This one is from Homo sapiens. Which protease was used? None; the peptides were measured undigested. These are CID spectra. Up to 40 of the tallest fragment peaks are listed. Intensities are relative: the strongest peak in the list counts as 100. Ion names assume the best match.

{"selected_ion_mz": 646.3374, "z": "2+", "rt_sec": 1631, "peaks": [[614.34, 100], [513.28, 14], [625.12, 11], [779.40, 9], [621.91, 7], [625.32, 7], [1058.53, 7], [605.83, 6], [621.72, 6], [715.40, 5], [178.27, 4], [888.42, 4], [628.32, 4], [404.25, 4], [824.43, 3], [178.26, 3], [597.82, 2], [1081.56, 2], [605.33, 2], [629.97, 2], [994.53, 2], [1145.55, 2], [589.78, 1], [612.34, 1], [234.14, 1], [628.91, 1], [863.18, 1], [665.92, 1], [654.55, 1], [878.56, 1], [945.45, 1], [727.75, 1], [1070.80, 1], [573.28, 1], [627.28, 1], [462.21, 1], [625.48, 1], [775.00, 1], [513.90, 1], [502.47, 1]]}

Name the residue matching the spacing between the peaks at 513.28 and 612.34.
The interval measures 99.06 and matches valine (V), residue mass 99.07.

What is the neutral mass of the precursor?
The neutral mass is 1290.660 Da, from (m/z − 1.00728) × 2.

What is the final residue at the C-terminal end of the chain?
K, that is, lysine.

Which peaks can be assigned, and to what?
234.14 (y2); 404.25 (y4); 513.28 (b4); 573.28 (b10²⁺); 612.34 (b5); 614.34 (p-CH4SO²⁺); 715.40 (y7-CH4SO); 779.40 (y7); 824.43 (b7-CH4SO); 888.42 (b7); 945.45 (b8); 994.53 (b9-CH4SO); 1058.53 (b9); 1081.56 (b10-CH4SO); 1145.55 (b10)

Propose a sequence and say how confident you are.
  RIQDVM(+15.99)EGLSK (prob. 99%)